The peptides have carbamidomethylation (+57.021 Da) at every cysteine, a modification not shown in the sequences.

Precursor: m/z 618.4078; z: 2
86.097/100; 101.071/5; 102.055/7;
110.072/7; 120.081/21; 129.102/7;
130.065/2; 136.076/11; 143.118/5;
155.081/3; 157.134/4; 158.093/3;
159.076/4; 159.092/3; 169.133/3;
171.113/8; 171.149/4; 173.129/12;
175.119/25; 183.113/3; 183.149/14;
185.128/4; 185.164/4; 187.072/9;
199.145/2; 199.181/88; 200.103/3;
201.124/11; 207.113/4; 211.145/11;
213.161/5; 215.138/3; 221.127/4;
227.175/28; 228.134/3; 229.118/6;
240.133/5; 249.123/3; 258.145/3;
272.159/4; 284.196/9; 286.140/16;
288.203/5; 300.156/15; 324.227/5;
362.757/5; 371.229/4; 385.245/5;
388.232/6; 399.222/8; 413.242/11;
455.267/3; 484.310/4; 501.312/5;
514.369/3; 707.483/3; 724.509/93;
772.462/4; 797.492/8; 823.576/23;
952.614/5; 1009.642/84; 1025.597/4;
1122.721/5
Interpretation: LLGEVPLLLLR
P(correct): 0.99
Modified residues: none
Molecular formula: C59H106N14O14
Calculated mass: 1234.8013 Da
Precursor mass error: -0.2 ppm
Matched intensity: 78%
Backbone bonds with an ion: 8 of 10
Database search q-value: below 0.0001
Protein: Rieske domain-containing protein (FRAAL0715, Q0RSS1)
Protein positions: 186-196
Protein's organism: Frankia alni
Order not shown by the fragments: P6-L7
Peak annotations:
* 86.097 = immonium L/I
* 102.055 = immonium E
* 143.118 = int LG-CO
* 158.093 = y1-NH3
* 159.076 = int GE-CO
* 171.113 = int LG
* 175.119 = y1
* 183.149 = int PL-CO
* 187.072 = int GE
* 199.181 = a2
* 201.124 = int EV-CO
* 211.145 = int PL
* 227.175 = b2
* 229.118 = int EV
* 284.196 = b3
* 286.140 = int GEV
* 288.203 = y2
* 300.156 = int LGE
* 324.227 = int PLL
* 362.757 = y6^2
* 385.245 = a4
* 399.222 = int LGEV
* 413.242 = b4
* 514.369 = y4
* 707.483 = y6-NH3
* 724.509 = y6
* 823.576 = y7
* 952.614 = y8
* 1009.642 = y9
* 1122.721 = y10

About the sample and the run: The sample originates from Frankia alni ACN14a. The sample: strain: ACN14a. The digestion used trypsin. The instrument was Q Exactive.